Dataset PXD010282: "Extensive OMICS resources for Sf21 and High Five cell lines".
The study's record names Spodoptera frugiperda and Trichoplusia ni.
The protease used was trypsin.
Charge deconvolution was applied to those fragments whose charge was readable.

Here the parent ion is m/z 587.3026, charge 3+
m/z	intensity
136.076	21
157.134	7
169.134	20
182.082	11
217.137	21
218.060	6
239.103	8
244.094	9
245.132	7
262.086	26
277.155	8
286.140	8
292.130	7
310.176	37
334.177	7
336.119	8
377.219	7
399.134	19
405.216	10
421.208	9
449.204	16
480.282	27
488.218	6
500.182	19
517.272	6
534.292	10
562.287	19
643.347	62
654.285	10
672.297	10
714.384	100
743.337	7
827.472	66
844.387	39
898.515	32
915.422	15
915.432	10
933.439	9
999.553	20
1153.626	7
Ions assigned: 310.176 = y2 +YK | 480.282 = y4 +GI | 643.347 = y5 +Y | 714.384 = y6 +A | 827.472 = y7 +L | 999.553 = y9 +TA | 245.132 = b2 +LM | 488.218 = b4 +NE | 933.439 = b9 | 1153.626 = y11-H2O | 672.297 = b6-H2O | 743.337 = b7-H2O | 844.387 = b8-H2O | 915.422 = b9-H2O | 217.137 = a2 | 244.094 = int. NE | 277.155 = int. IY | 292.130 = int. AYG | 334.177 = int. YGI | 405.216 = int. LAYG | 136.076 = immonium Y
Suggested sequence: LMNETTATALAYGIYK
ID confidence: 0.99
Could also be: nothing close
Modified residues: none
Formula: C79H126N18O25S
Monoisotopic mass: 1758.8862 Da
Intensity explained: 67%
Cleavages seen: 8 of 15